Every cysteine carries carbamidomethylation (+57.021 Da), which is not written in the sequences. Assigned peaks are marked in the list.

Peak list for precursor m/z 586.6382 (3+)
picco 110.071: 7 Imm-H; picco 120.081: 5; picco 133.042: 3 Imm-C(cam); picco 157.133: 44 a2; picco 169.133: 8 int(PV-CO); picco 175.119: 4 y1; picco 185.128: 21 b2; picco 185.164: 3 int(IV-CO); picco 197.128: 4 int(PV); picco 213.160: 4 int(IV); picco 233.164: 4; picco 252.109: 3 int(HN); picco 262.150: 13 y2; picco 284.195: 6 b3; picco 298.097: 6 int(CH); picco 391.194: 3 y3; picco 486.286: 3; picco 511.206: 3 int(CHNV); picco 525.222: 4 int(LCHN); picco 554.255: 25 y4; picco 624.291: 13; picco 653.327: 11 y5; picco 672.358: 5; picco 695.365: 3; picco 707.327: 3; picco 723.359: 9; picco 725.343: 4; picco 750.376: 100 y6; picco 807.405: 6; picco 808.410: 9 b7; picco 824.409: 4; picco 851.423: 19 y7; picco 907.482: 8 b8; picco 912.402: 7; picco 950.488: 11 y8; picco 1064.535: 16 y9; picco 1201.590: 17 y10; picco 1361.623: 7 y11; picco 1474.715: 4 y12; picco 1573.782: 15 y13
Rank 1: AIVLCHNVTPVYESR, probability 99%
Monoisotopic mass: 1756.8930 Da
Precursor mass error: -0.2 ppm
Bonds covered: 13 of 14
Order not shown by the fragments: A1-I2

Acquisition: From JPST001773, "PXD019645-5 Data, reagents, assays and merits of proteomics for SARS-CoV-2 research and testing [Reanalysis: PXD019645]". Protease: trypsin. Note that the instrument was Orbitrap Fusion Lumos.